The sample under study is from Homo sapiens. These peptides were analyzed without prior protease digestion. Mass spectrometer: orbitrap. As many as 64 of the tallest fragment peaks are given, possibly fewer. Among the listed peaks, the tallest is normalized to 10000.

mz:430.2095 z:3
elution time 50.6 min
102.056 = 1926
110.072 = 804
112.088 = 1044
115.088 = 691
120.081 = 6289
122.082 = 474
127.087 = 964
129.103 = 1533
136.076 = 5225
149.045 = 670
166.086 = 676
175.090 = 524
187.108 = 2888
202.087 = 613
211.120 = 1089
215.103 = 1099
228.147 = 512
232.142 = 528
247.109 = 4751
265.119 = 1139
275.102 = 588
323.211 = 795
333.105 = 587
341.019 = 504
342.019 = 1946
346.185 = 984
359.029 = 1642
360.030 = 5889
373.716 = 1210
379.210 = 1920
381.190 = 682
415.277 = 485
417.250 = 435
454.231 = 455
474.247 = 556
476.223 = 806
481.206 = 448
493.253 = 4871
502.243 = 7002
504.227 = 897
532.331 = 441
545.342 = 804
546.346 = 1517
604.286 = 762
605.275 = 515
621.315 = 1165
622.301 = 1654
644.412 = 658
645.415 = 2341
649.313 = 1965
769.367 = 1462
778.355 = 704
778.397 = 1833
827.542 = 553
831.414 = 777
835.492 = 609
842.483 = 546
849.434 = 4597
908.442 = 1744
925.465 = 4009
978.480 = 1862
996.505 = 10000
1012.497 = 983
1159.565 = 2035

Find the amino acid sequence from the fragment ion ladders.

Precursor record: m/z 430.2095 | charge 3+ | neutral mass 1287.607 Da.

Starting from water plus a proton (19.018), the y series reads from the C-terminus:
y1 166.086: +147.068 = F
y3 379.210: +213.124 = maybe G + R, or N + V; order not shown
y4 493.253: +114.043 = N
y5 622.301: +129.048 = E
y6 769.367: +147.066 = F
y7 925.465: +156.098 = R
y8 996.505: +71.040 = A
y9 1159.565: +163.060 = Y
Gap between the last y ion and the whole peptide (MH+): 129.05 = E

Partial sequence: EYARFEN[gap 213.124]F.

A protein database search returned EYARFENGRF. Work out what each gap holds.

GR weighs 213.123, for the gap of 213.124.
Calculated mass 1287.600 Da; observed 1287.607 Da.

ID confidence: very high, 99%
What each peak is: 996.505: y8, 502.243: b4-H2O, 120.081: immonium F, 136.076: immonium Y, 493.253: y4, 925.465: y7, 1159.565: y9, 649.313: b5-H2O, 102.056: a1, 379.210: y3, 908.442: y7-NH3, 622.301: y5, 769.367: y6, 265.119: a2, 112.088: immonium R-NH3, 476.223: y4-NH3, 604.286: y5-H2O, 778.355: b6-H2O, 166.086: y1, 275.102: b2-H2O, 605.275: y5-NH3, 228.147: int(AR), 454.231: y7-H2O^2